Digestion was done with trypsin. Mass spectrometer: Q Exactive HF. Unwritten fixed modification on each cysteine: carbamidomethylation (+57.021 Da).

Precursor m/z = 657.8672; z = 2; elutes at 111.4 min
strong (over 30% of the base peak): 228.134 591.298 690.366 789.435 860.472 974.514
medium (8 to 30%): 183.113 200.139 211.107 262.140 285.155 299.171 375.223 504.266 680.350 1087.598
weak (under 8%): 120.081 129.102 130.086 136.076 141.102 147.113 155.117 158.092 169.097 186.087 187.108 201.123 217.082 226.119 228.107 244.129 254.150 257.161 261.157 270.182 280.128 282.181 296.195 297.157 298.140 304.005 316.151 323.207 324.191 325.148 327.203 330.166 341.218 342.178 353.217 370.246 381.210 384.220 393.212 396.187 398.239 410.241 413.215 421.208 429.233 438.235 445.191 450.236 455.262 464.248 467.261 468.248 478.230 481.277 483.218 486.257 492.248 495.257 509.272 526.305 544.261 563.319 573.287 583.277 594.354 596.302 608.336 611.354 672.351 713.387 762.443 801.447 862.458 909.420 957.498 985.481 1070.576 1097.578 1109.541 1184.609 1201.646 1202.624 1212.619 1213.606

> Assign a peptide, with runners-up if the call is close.
1. LNLNAVVSELDK, probability 0.99

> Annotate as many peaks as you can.
129.10 -> y1-H2O, 130.09 -> y1-NH3, 147.11 -> y1, 158.09 -> NA-CO internal, 169.10 -> VS-H2O internal, 186.09 -> NA internal, 187.11 -> VS internal, 200.14 -> a2, 211.11 -> b2-NH3, 217.08 -> SE internal, 228.13 -> b2, 244.13 -> y2-H2O, 262.14 -> y2, 270.18 -> AVV internal, 285.16 -> NAV internal, 298.14 -> VSE-H2O internal, 299.17 -> LNA internal, 316.15 -> VSE internal, 323.21 -> b3-H2O, 324.19 -> b3-NH3, 330.17 -> SEL internal, 341.22 -> b3, 342.18 -> NLN internal, 375.22 -> y3, 398.24 -> LNAV internal, 413.22 -> NLNA internal, 429.23 -> VSEL internal, 438.24 -> b4-NH3, 445.19 -> SELD internal, 455.26 -> b4, 486.26 -> y4-H2O, 504.27 -> y4, 509.27 -> b5-NH3, 573.29 -> y5-H2O, 591.30 -> y5, 608.34 -> b6-NH3, 672.35 -> y6-H2O, 690.37 -> y6, 789.44 -> y7, 860.47 -> y8, 974.51 -> y9, 1070.58 -> y10-NH3, 1087.60 -> y10, 1184.61 -> y11-NH3, 1201.65 -> y11

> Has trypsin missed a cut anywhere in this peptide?
No, none.

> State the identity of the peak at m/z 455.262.
m/z 455.262: b4, the first 4 residues (LNLN), charge 1+.

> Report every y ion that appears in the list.
y1, y2, y3, y4, y5, y6, y7, y8, y9, y10 and y11.